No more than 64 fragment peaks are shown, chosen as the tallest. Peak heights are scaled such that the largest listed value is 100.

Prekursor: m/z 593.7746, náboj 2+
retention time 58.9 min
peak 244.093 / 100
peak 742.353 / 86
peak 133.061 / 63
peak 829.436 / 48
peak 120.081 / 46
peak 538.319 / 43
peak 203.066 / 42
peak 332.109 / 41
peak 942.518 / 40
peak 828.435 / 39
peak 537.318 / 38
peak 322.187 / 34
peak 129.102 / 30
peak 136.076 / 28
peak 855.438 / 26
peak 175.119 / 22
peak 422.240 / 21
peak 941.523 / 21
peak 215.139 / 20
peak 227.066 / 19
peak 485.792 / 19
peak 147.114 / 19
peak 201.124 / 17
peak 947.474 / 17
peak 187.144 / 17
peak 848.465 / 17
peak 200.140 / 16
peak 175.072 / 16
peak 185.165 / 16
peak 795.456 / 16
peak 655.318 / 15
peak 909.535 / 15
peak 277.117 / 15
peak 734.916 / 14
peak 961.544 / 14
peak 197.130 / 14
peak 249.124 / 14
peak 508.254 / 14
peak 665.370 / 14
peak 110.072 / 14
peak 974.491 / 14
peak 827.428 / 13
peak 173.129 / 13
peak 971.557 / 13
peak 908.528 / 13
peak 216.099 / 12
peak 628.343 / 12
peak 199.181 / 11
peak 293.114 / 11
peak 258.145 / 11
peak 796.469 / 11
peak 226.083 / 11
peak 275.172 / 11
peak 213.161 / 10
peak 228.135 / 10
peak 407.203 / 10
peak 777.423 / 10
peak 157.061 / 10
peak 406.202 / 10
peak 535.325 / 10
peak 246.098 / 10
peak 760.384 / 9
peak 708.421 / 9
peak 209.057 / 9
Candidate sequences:
1. SDEISFADFR | 0.99
Formula: C52H75N13O19 | Monoisotopic mass: 1185.5302 Da | Error: +3.7 ppm | Matched intensity: 25% | Bond coverage: 7 of 9 | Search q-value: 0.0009 | Source protein: Rab3 GTPase-activating protein catalytic subunit (Rab3gap1, Q80UJ7) | Residues: 62-71 | Protein's organism: Mus musculus | Order not shown by the fragments: S1-D2, A7-D8
Fragment annotation: {"F immonium": 120.081, "a2": 175.072, "y1": 175.119, "b2": 203.066, "y2": 322.187, "b3": 332.109, "y4": 508.254, "y5": 655.318, "y6": 742.353, "y7": 855.438}

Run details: The sample was sourced from Mus musculus. For digestion, trypsin was used. Spectra were recorded on Orbitrap Exploris 480 using HCD fragmentation.